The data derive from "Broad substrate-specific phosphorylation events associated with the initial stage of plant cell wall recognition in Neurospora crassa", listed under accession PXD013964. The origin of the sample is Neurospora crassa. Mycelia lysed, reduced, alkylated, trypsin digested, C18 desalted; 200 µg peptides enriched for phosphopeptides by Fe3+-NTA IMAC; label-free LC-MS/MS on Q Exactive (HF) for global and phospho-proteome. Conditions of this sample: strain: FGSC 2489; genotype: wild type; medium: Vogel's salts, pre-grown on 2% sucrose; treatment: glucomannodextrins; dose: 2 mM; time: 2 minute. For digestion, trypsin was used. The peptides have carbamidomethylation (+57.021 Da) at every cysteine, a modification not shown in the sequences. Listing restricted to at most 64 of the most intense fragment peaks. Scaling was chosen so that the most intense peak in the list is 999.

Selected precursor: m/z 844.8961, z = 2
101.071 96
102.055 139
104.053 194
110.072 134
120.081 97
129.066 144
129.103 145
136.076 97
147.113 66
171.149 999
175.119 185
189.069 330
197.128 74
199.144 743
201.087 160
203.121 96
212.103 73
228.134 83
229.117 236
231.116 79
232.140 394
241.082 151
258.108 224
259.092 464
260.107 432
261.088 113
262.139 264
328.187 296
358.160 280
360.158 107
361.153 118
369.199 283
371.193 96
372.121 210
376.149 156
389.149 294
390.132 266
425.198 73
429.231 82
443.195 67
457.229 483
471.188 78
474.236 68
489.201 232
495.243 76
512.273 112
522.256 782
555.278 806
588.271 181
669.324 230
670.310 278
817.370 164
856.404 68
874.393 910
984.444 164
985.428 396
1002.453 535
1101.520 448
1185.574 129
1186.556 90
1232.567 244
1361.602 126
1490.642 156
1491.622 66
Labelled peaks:
175.119 → y1 +R
232.140 → y2 +G
369.199 → y3 +H
555.278 → y4 +W
670.310 → y5 +D
817.370 → y6 +F
874.393 → y7 +G
1002.453 → y8 +Q
1101.520 → y9 +V
1232.567 → y10 +M
1361.602 → y11 +E
1490.642 → y12 +E
199.144 → b2 +VV
328.187 → b3 +E
457.229 → b4 +E
588.271 → b5 +M
984.444 → y8-H2O
985.428 → y8-NH3
669.324 → b6-H2O
171.149 → a2
429.231 → a4
203.121 → MV-CO internal
228.134 → VQ internal
229.117 → VE internal
231.116 → MV internal
241.082 → EE-H2O internal
259.092 → EE internal
261.088 → EM internal
358.160 → VEE internal
360.158 → EMV internal
372.121 → EEM-H2O internal
390.132 → EEM internal
489.201 → VEEM internal
101.071 → immonium Q
102.055 → immonium E
104.053 → immonium M
110.072 → immonium H
120.081 → immonium F
Shortlist:
  VVEEMVQGFDWHGR: 0.99
Modified residues: none
Formula: C75H109N21O22S
Mass error: -0.0 ppm
Intensity explained: 72%
Cleavages seen: 12 of 13
Order not fixed by the main ion series: none